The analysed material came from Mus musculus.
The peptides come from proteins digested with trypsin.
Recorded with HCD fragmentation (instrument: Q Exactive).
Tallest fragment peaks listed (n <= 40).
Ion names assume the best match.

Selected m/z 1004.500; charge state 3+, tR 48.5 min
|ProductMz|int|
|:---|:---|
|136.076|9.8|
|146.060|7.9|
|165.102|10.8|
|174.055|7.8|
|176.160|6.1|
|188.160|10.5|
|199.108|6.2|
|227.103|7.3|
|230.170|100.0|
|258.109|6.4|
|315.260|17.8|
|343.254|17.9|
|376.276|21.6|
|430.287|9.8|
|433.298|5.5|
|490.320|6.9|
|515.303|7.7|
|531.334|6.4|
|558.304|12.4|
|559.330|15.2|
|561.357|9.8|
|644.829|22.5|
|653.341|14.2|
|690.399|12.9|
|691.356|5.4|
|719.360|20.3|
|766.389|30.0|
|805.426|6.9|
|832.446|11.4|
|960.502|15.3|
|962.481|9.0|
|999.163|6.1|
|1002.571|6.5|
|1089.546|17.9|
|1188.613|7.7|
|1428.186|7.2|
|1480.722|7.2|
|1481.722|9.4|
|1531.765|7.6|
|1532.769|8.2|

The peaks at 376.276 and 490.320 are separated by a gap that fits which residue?
The two peaks differ by 114.044; this matches asparagine (N), residue mass 114.043.

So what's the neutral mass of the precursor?
That works out to 3010.478 Da: (m/z − 1.00728) × 3.

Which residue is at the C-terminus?
Lysine, written K.

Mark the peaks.
y1 (376.276), y2 (490.320), y3 (561.357), y4 (690.399), y5 (805.426), y8++ (558.304), y9++ (653.341), y11 (1531.765), y11++ (766.389), b1 (343.254), b2 (430.287), b3 (559.330), b4 (719.360), b5 (832.446), b6 (960.502), b7 (1089.546), b8 (1188.613), b10 (1480.722), y9-NH3++ (644.829), a1 (315.260), a3 (531.334), int. EP-CO (199.108), int. EP (227.103), int. QE (258.109), Imm-Y (136.076), cleaved tag (230.170), b10 13C (1481.722), y11 13C (1532.769)

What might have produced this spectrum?
(+229.16)-LSEC(+57.02)LQEVYEPEW(+3.99)PGRDEANK(+229.16)
Probability: 0.90

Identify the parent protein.
Myc box-dependent-interacting protein 1 (Bin1, O08539), residues 82 to 102.

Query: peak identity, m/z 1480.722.
That's b10 at m/z 1480.722, in other words the first 10 residues (LSECLQEVYE), charge 1+.

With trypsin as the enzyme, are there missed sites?
The missed-cleavage count is 1, with no cut after R16.